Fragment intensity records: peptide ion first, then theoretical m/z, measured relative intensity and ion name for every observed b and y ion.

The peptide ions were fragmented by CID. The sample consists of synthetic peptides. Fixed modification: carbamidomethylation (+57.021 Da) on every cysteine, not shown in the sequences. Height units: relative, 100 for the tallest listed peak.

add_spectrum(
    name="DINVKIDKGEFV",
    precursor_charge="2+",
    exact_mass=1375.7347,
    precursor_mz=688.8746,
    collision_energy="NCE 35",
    moz=np.array([229.118,265.155,342.208,343.161,399.721,404.216,442.230,451.219,463.769,468.263,492.280,517.798,556.801,570.325,574.819,579.314,630.335,631.361,694.341,798.436,807.425,926.531,935.520,983.552,1034.588,1112.595,1148.631]),
    rel_int=np.array([13,12,2,43,4,2,35,2,1,4,2,10,21,20,66,21,100,79,6,20,62,13,69,4,15,30,8]),
    label=["b2+","y2+","b6++","b3+","b7++","y7++","b4+","y4+","b8++","y8++","b9++","y9++","b10++","b5+","y10++","y5+","b11++","y11++","y6+","b7+","y7+","b8+","y8+","b9+","y9+","b10+","y10+"]
)

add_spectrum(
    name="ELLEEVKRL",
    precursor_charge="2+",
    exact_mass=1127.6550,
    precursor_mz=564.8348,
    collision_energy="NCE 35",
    moz=np.array([243.134,288.203,387.229,416.298,443.771,485.261,499.287,500.314,515.366,644.409,713.372,773.452,886.536]),
    rel_int=np.array([28,22,17,28,83,22,100,44,33,44,11,50,28]),
    label=["b2+","y2+","y6++","y3+","y7++","b4+","b8++","y8++","y4+","y5+","b6+","y6+","y7+"]
)

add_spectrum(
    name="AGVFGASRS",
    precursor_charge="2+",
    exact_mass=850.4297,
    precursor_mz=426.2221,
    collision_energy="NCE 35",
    moz=np.array([129.066,228.134,262.151,312.659,349.183,362.193,373.701,375.203,390.704,420.220,432.224,477.242,503.261,590.293,624.310,723.378,746.394,780.400]),
    rel_int=np.array([2,33,6,27,20,26,83,33,5,10,4,100,14,12,98,2,9,1]),
    label=["b2+","b3+","y2+","y6++","y3+","y7++","b8++","b4+","y8++","y4+","b5+","y5+","b6+","b7+","y6+","y7+","b8+","y8+"]
)

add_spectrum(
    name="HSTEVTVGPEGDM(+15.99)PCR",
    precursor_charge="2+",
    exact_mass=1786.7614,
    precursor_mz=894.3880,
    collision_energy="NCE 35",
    moz=np.array([432.202,455.188,554.257,579.238,605.273,617.763,655.305,694.265,751.286,754.373,811.394,825.859,977.382,1034.403,1037.490,1133.471,1209.538,1234.519,1333.588,1356.574,1462.630,1563.678,1613.657,1650.710]),
    rel_int=np.array([5,5,18,26,1,2,11,2,12,49,24,2,27,100,9,18,24,37,9,4,3,15,1,2]),
    label=["y3+","b4+","b5+","y4+","b12++","y11++","b6+","y5+","y6+","b7+","b8+","y15++","y8+","y9+","b10+","y10+","b12+","y11+","y12+","b13+","y13+","y14+","b15+","y15+"]
)

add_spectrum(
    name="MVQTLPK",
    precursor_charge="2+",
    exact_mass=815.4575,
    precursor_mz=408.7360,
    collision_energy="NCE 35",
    moz=np.array([231.116,244.166,293.682,343.216,357.250,359.175,458.297,460.222,573.307,586.356,685.424]),
    rel_int=np.array([31,14,2,1,3,9,14,2,5,100,21]),
    label=["b2+","y2+","y5++","y6++","y3+","b3+","y4+","b4+","b5+","y5+","y6+"]
)

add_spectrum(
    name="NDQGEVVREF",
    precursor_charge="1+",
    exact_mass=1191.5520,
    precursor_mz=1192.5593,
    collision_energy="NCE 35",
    moz=np.array([649.367,742.337,835.431,898.438,963.489,1027.480,1078.516]),
    rel_int=np.array([7,2,3,6,100,9,2]),
    label=["y5+","b7+","y7+","b8+","y8+","b9+","y9+"]
)

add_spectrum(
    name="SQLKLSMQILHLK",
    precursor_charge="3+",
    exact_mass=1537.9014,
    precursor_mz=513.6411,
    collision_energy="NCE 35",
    moz=np.array([199.132,216.098,260.197,312.216,329.182,376.245,397.256,441.765,458.750,485.281,541.823,605.871,623.424,640.363,657.393,662.413,696.905,751.482,788.433,916.492]),
    rel_int=np.array([2,12,6,4,6,2,8,6,4,20,4,12,22,100,6,74,14,8,6,6]),
    label=["y3++","b2+","y2+","y5++","b3+","y6++","y3+","y7++","b8++","y8++","y9++","y10++","y5+","b11++","b6+","y11++","b12++","y6+","b7+","b8+"]
)

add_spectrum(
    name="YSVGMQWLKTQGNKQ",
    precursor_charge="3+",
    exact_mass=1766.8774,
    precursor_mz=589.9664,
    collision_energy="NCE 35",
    moz=np.array([223.622,251.103,402.222,446.236,458.764,538.233,551.804,574.294,615.833,661.832,675.342,681.353,690.342,709.864,747.364,759.398,803.437,811.411,965.455]),
    rel_int=np.array([6,7,4,4,1,1,3,2,4,4,3,9,1,70,1,100,37,14,1]),
    label=["y4++","b2+","y7++","y4+","y8++","b5+","y9++","y5+","y10++","b11++","y6+","y11++","b12++","y12++","b13++","y13++","y7+","b14++","b8+"]
)

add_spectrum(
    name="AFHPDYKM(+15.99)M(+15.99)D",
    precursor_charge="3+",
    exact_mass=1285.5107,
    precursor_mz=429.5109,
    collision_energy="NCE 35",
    moz=np.array([134.045,219.113,281.080,284.629,356.172,360.141,366.161,417.654,466.180,503.726,534.710,556.211,568.251,577.244,608.244,719.274,731.315,931.354]),
    rel_int=np.array([6,9,3,21,33,45,3,36,67,9,45,18,55,52,100,6,9,6]),
    label=["y1+","b2+","y2+","b5++","b3+","y5++","b6++","y6++","y7++","b8++","y8++","y4+","b5+","b9++","y9++","y5+","b6+","y7+"]
)

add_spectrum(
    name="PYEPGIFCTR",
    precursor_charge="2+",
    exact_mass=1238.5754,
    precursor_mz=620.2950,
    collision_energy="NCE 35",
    moz=np.array([261.123,390.166,425.716,436.197,487.219,490.237,583.266,657.324,696.350,753.371,804.393,850.424,964.423,979.467,1142.530]),
    rel_int=np.array([19,40,5,4,1,3,17,6,2,3,2,100,1,20,2]),
    label=["b2+","b3+","y7++","y3+","b4+","y8++","y4+","b6+","y5+","y6+","b7+","y7+","b8+","y8+","y9+"]
)

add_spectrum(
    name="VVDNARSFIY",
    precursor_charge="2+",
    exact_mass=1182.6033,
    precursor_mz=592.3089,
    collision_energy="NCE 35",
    moz=np.array([182.081,199.144,295.165,314.171,428.214,435.727,442.234,445.230,493.241,499.251,501.772,529.266,542.775,655.352,685.367,742.384,756.404,870.447,889.453,985.474,1002.537]),
    rel_int=np.array([22,8,18,4,4,3,2,20,22,6,100,4,5,10,8,3,6,5,37,43,72]),
    label=["y1+","b2+","y2+","b3+","b4+","y7++","y3+","b8++","y8++","b5+","b9++","y4+","y9++","b6+","y5+","b7+","y6+","y7+","b8+","y8+","b9+"]
)

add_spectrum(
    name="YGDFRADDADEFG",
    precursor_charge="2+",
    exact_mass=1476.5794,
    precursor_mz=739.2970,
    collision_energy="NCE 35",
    moz=np.array([223.108,336.119,352.150,467.177,470.693,483.187,538.214,563.725,628.247,639.289,653.241,657.765,701.781,710.326,825.353,839.305,940.380,995.406,1011.417,1126.444,1142.475,1255.486,1257.502]),
    rel_int=np.array([8,4,2,3,1,2,2,8,55,8,4,4,100,5,10,2,12,2,15,15,5,53,3]),
    label=["y2+","b3+","y3+","y4+","b8++","b4+","y5+","b10++","b11++","b5+","y6+","y12++","b12++","b6+","b7+","y8+","b8+","y9+","b9+","b10+","y10+","b11+","y11+"]
)

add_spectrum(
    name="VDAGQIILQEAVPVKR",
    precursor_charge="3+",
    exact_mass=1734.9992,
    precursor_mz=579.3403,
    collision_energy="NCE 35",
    moz=np.array([215.103,286.140,463.775,471.220,499.335,520.317,598.404,633.401,669.441,697.388,725.941,761.459,798.483,810.472,818.973]),
    rel_int=np.array([6,1,3,2,5,4,1,18,1,8,16,100,1,2,33]),
    label=["b2+","b3+","y8++","b5+","y4+","y9++","y5+","y11++","y6+","b7+","y13++","y14++","y7+","b8+","y15++"]
)

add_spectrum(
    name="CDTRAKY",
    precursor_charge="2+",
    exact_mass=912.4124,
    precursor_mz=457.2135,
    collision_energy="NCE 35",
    moz=np.array([182.081,276.065,310.176,319.685,366.677,377.113,381.213,533.214,537.314,604.251,638.362,732.346,753.389]),
    rel_int=np.array([13,20,5,12,100,4,3,7,3,16,34,25,2]),
    label=["y1+","b2+","y2+","y5++","b6++","b3+","y3+","b4+","y4+","b5+","y5+","b6+","y6+"]
)